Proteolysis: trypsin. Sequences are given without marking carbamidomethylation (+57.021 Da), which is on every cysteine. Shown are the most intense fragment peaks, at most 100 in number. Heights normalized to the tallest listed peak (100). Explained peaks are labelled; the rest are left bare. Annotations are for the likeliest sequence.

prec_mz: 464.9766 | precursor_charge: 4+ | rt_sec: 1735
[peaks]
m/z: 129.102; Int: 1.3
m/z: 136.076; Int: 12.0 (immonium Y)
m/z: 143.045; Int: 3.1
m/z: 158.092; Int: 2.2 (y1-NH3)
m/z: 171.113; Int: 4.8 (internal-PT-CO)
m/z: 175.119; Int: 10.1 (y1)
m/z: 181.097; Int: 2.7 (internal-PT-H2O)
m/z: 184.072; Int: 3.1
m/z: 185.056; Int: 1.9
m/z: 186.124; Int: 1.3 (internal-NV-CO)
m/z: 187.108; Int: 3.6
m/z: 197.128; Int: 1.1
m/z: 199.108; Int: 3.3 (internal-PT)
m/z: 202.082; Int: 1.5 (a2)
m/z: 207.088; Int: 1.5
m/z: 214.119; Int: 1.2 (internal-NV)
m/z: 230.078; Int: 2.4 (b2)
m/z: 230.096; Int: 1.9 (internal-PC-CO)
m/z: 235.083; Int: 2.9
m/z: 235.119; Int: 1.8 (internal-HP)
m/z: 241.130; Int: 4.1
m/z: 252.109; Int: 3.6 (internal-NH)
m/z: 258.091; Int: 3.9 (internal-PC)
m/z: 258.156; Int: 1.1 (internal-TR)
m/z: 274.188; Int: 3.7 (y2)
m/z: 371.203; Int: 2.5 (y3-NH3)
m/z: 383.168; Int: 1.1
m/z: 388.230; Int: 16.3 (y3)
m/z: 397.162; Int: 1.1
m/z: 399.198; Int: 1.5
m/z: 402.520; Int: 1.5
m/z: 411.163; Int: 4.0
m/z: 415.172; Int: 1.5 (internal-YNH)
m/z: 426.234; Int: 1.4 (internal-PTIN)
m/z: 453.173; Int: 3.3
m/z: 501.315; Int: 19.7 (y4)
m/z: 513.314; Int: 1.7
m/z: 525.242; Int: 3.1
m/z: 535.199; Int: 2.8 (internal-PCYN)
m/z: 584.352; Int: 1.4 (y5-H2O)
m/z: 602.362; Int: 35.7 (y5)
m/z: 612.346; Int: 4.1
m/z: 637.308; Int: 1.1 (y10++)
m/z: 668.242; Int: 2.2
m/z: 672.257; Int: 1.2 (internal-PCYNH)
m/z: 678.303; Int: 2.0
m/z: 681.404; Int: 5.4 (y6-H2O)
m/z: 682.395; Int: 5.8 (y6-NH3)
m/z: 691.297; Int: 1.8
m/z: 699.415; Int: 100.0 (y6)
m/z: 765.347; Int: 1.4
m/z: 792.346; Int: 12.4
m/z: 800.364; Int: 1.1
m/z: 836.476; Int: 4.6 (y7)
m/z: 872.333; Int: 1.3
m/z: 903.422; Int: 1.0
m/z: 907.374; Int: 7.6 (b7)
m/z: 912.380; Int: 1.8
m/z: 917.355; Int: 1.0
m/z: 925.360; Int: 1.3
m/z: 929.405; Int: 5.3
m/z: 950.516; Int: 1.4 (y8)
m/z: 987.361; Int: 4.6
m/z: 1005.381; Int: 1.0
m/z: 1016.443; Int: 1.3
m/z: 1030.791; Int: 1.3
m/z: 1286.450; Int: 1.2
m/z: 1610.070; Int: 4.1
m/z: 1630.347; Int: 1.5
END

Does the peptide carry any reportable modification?
Modifications to report: none.

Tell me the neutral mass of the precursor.
In daltons, 1855.877, from (m/z − 1.00728) × 4.

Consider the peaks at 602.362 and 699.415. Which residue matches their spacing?
Gap of 97.053 observed, consistent with residue mass 97.053 for proline (P).

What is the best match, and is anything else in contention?
NDTRPCYNHPTINVR [99%]

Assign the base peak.
m/z 699.415 corresponds to y6, i.e. the last 6 residues (PTINVR), charge 1+.

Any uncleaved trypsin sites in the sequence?
None.

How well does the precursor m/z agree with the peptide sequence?
The calculated m/z is 464.9760, so the error is +1.4 ppm.